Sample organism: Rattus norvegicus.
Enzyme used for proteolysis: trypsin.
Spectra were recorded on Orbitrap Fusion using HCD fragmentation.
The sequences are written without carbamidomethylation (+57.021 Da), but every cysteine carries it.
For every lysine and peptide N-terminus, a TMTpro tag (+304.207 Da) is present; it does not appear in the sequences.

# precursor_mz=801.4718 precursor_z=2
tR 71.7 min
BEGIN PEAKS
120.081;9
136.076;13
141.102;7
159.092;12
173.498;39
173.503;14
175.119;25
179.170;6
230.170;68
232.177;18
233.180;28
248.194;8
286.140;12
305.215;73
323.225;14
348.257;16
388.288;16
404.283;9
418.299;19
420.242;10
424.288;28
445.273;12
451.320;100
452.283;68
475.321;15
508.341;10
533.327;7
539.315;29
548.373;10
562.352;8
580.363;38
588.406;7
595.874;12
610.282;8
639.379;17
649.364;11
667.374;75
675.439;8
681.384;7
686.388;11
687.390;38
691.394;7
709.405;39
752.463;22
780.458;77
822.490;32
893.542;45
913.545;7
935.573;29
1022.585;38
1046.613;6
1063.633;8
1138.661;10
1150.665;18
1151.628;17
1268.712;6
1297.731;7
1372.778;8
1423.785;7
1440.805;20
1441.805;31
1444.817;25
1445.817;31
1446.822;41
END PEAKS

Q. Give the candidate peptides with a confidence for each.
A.
1. FSQLLEEK (high)

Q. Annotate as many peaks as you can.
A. 120.081 immonium F; 305.215 cleaved tag; 424.288 a1; 451.320 y1; 452.283 b1; 539.315 b2; 562.352 y2-H2O; 580.363 y2; 639.379 a3; 649.364 b3-H2O; 667.374 b3; 691.394 y3-H2O; 709.405 y3; 752.463 a4; 780.458 b4; 822.490 y4; 893.542 b5; 935.573 y5; 1022.585 b6; 1046.613 y6-NH3; 1063.633 y6; 1150.665 y7; 1151.628 b7

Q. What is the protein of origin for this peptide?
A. Golgin B1 (Golgb1, G3V6A8), residues 3023 to 3030.

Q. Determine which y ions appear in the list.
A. y1, y2, y3, y4, y5, y6 and y7.

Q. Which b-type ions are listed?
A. b1, b2, b3, b4, b5, b6 and b7.